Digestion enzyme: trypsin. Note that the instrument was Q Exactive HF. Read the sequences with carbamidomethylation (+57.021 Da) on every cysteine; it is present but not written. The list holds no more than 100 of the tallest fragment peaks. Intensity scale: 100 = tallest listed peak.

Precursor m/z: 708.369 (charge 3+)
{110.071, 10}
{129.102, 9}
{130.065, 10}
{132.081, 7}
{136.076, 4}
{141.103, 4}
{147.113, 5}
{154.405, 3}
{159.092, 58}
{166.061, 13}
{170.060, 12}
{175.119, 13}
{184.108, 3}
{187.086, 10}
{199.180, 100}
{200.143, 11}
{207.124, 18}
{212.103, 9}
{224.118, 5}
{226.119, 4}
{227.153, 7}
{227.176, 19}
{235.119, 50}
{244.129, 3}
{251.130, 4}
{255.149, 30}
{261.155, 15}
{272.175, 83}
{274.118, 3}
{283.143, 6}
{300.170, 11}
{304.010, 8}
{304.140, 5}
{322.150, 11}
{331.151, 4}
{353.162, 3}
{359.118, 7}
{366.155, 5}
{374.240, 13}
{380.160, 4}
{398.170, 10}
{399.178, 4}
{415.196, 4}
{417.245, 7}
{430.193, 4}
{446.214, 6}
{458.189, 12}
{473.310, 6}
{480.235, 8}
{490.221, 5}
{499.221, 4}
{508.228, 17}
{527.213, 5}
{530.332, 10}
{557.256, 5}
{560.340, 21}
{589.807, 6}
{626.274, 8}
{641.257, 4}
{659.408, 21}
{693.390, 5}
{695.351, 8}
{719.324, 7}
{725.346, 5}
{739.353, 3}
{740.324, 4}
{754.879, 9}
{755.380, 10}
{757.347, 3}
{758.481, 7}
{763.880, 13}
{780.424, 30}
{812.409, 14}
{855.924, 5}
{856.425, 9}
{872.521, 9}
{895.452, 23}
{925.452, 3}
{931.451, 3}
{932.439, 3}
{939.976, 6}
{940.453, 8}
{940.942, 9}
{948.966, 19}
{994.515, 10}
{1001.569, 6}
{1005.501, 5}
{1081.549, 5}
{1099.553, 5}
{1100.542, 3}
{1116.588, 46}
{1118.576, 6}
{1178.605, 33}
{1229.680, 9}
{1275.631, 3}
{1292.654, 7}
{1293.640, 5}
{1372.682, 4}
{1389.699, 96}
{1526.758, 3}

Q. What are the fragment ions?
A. 175.119 is y1, 417.245 is y3, 530.332 is y4, 693.390 is y5, 780.424 is y6, 895.452 is y7, 994.515 is y8, 1081.549 is y9, 1178.605 is y10, 589.807 is y10^2, 1292.654 is y11, 1389.699 is y12, 695.351 is y12^2, 1526.758 is y13, 763.880 is y13^2, 812.409 is y14^2, 855.924 is y15^2, 948.966 is y16^2, 1005.501 is y17^2, 227.176 is b2, 1275.631 is y11-NH3, 1372.682 is y12-NH3, 754.879 is y13-H2O^2, 940.453 is y16-NH3^2, 199.180 is a2, 184.108 is internal PN-CO, 207.124 is internal PH-CO, 212.103 is internal PN, 235.119 is internal PH, 272.175 is internal IW-CO, 274.118 is internal WS, 300.170 is internal IW, 304.140 is internal SPH-H2O, 322.150 is internal SPH, 446.214 is internal PHPN, 508.228 is internal WSPH, 110.071 is immonium H, 136.076 is immonium Y, 159.092 is immonium W, 755.380 is y13-H2O^2+i, 856.425 is y15^2+i

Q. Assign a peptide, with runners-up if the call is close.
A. LIWSPHPNPSVDSYLIER (confidence 0.99)

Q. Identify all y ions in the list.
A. y1, y3, y4, y5, y6, y7, y8, y9, y10, y11, y12, y13, y14, y15, y16 and y17.

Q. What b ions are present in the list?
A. b2.